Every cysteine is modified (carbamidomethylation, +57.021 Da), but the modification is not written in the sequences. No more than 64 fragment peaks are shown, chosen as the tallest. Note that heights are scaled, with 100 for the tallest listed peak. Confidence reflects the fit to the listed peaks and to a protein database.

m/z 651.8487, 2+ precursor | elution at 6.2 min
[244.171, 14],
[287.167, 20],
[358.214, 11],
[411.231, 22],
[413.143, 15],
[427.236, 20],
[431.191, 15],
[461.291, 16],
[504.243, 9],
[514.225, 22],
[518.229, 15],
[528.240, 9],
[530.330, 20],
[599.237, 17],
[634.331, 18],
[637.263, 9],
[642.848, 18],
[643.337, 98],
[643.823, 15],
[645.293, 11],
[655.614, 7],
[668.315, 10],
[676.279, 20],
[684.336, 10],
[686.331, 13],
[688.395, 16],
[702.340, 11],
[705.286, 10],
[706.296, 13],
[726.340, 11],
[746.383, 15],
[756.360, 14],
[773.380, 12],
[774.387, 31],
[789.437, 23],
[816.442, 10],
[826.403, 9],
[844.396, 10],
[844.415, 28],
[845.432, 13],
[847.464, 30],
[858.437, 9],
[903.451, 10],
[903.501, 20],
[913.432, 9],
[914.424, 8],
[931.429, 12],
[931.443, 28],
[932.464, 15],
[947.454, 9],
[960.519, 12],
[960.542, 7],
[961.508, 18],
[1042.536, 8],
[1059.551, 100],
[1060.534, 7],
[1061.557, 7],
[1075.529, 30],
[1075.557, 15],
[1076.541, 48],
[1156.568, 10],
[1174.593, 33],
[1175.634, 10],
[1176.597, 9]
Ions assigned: 530.330 [y5]; 642.848 [precursor-18(2+)]; 643.337 [precursor-17(2+)]; 684.336 [b8-18]; 688.395 [y7]; 702.340 [b8]; 756.360 [b9-17]; 773.380 [b9]; 789.437 [y8]; 826.403 [b10-18]; 844.415 [b10]; 903.451 [a11]; 903.501 [y10]; 913.432 [b11-18]; 914.424 [b11-17]; 931.443 [b11]; 960.519 [y11]; 1042.536 [b12-17]; 1059.551 [b12]; 1075.529 [y12]; 1174.593 [y13]
Best match: KVDGGGTSAASKPK, 99%
Modifications: none
Elemental formula: C54H95N17O20
Intensity explained: 45%
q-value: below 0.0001
From protein: Protein GPR108 (GPR108, Q9NPR9)
Position in protein: 163-176
Species: Homo sapiens

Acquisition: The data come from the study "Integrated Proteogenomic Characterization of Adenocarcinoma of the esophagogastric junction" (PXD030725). Organism(s): Homo sapiens. Conditions of this sample: material: esophagogastric junction tissue. Proteins were proteolysed with trypsin. Measured on autoflex.